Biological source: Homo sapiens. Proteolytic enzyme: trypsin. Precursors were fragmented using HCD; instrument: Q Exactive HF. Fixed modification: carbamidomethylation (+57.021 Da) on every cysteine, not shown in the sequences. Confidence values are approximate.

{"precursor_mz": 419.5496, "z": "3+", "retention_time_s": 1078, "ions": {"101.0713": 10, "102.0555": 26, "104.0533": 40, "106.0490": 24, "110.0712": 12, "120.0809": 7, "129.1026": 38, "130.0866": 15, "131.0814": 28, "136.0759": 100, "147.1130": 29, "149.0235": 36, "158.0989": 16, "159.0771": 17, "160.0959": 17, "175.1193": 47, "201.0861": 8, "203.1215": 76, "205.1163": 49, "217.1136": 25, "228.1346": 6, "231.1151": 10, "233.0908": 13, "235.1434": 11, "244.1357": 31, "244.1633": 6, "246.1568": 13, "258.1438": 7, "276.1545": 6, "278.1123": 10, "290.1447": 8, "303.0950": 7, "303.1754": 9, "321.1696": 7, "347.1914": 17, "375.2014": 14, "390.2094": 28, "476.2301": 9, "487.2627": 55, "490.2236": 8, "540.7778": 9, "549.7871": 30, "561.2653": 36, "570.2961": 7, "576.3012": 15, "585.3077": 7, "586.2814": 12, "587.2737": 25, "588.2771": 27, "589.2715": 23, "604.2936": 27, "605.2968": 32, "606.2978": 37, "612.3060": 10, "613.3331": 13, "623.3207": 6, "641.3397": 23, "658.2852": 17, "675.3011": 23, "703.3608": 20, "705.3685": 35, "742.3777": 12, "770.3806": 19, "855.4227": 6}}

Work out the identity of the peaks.
102.0555 → immonium E
131.0814 → a2
159.0771 → b2
175.1193 → y1
244.1357 → y5++
246.1568 → y2
303.1754 → y3
321.1696 → b7++
390.2094 → y4
487.2627 → y5
540.7778 → y11-H2O++
549.7871 → y11++
570.2961 → b6
576.3012 → y12-H2O++
585.3077 → y12++
623.3207 → b7-H2O
641.3397 → b7
770.3806 → b8
855.4227 → y9

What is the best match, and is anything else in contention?
SASRPAAEPSGAR (secure, 99%)